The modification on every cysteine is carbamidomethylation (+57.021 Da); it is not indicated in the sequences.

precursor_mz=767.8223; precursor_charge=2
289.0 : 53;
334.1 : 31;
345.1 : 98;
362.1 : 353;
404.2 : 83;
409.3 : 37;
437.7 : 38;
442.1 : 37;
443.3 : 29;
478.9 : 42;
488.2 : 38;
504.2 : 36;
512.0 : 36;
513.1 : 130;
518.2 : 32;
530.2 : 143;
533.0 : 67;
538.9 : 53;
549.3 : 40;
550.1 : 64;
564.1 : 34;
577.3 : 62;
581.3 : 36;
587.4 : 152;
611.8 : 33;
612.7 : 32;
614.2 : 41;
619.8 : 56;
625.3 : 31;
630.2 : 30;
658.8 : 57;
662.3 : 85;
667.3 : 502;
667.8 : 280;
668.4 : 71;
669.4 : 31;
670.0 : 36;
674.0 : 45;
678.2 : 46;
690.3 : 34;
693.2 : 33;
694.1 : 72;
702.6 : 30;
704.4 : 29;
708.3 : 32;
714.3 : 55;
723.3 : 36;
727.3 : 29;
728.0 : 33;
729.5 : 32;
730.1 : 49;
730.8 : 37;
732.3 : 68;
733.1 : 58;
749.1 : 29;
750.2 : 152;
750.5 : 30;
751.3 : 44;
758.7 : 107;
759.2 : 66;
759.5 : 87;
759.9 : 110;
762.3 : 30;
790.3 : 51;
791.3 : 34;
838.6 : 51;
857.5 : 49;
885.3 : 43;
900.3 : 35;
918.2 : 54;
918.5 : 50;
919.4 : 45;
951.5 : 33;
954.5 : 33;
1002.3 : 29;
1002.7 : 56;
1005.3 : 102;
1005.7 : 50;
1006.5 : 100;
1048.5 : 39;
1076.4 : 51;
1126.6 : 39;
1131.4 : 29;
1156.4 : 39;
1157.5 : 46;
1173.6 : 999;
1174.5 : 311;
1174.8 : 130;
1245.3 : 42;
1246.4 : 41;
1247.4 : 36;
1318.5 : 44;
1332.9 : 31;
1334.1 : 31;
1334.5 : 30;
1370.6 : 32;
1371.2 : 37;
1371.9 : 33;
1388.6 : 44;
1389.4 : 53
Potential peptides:
  SNCPASQQEEDAAK (0.99)
Mods: only the fixed ones
Chemical formula: C59H95N19O27S
Calculated monoisotopic mass: 1533.6366 Da
Share of listed intensity explained: 47%
Backbone bonds with an ion: 9 of 13
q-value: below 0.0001
Protein: Valine--tRNA ligase, mitochondrial (AB1Y20_001147, A0AB34KA75)
Protein positions: 1315-1328
Species: Prymnesium parvum
Stretches of unproven order: S1-N2, S6-Q7, D11-A13
Matched peaks: 334.1 (a3), 345.1 (b3-NH3), 362.1 (b3), 404.2 (y4), 442.1 (b4-NH3), 513.1 (b5-NH3), 530.2 (b5), 587.4 (y11 2+), 662.3 (y6), 667.3 (y12 2+), 727.3 (b7-H2O), 758.7 (p-H2O 2+), 790.3 (y7), 791.3 (y7 isotope), 1002.3 (b9), 1005.3 (y9), 1076.4 (y10), 1131.4 (b10), 1173.6 (y11), 1174.5 (y11 isotope), 1370.6 (b13-H2O), 1388.6 (b13)

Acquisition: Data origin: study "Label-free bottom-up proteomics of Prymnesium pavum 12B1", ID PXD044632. Species: Prymnesium parvum. Sample conditions: strain: 12B1; material: lyophilized cell pellet; extract: tryptic peptides (urea/SDS lysate). The protease used was trypsin. The fragmentation method was CID, and the measurements were made on Orbitrap Fusion. Fragments were measured at unit resolution, so match them within 0.5 m/z.